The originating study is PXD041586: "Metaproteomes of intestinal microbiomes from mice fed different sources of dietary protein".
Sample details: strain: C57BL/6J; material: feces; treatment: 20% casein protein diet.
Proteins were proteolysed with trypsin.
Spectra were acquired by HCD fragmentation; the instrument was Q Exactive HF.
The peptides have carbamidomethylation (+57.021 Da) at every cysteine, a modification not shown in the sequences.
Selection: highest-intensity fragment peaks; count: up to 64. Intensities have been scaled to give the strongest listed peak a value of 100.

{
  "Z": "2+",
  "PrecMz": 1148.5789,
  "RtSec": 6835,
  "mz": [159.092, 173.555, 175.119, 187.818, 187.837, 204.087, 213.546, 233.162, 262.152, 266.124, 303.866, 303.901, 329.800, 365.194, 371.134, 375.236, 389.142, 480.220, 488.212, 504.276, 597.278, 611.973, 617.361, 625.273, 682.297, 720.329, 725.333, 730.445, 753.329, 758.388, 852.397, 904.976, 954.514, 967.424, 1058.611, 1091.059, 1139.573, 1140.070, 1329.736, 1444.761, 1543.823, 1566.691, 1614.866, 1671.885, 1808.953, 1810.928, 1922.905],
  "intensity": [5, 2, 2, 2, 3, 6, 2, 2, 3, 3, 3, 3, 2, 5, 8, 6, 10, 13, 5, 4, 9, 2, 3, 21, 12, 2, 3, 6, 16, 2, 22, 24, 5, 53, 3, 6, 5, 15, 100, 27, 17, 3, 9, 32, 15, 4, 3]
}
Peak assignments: 1329.736 is y13 | 967.424 is b9 | 1671.885 is y17 | 1444.761 is y14 | 904.976 is y18++ | 852.397 is b8 | 625.273 is b5 | 1543.823 is y15 | 753.329 is b7 | 1808.953 is y18 | 1140.070 is p-NH3++ | 682.297 is b6 | 389.142 is b3 | 1614.866 is y16 | 597.278 is a5 | 371.134 is b3-H2O | 375.236 is y3 | 1091.059 is y21++ | 730.445 is y6 | 488.212 is b4 | 365.194 is internal-VHGA | 159.092 is imm(W) | 1139.573 is p-H2O++ | 954.514 is y19++ | 504.276 is y4 | 262.152 is y2 | 725.333 is a7 | 617.361 is y5 | 1058.611 is y10 | 266.124 is internal-HGA | 175.119 is y1
Rank 1: DSWVHGAVDPSSGTAVLLEISR
Reliability: 99%
Calculated monoisotopic mass: 2295.1495 Da
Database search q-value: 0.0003
Protein: Aminopeptidase NAALADL1 (Naaladl1, Q7M758)
Residues: 375-396
Order not fixed by the main ion series: S2-W3, P10-S12, G13-V16